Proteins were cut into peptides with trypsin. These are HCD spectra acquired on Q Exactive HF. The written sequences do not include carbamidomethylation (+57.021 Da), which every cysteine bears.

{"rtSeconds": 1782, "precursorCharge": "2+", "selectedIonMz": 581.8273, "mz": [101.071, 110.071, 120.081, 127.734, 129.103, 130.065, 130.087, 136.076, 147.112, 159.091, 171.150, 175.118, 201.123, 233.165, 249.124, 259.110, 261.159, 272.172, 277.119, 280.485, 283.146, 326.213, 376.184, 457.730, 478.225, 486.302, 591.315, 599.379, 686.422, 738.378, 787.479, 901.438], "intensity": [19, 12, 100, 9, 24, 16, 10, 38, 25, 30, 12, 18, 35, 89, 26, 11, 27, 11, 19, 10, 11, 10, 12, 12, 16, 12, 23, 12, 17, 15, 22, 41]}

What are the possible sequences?
EFVTSLTLPR
ID confidence: near certain, 99%

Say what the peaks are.
175.118 is y1; 272.172 is y2; 486.302 is y4; 599.379 is y5; 686.422 is y6; 787.479 is y7; 277.119 is b2; 376.184 is b3; 259.110 is b2-H2O; 249.124 is a2; 120.081 is Imm-F

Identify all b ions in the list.
b2 and b3.

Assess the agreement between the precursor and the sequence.
The expected m/z is 581.8270, making the error +0.6 ppm.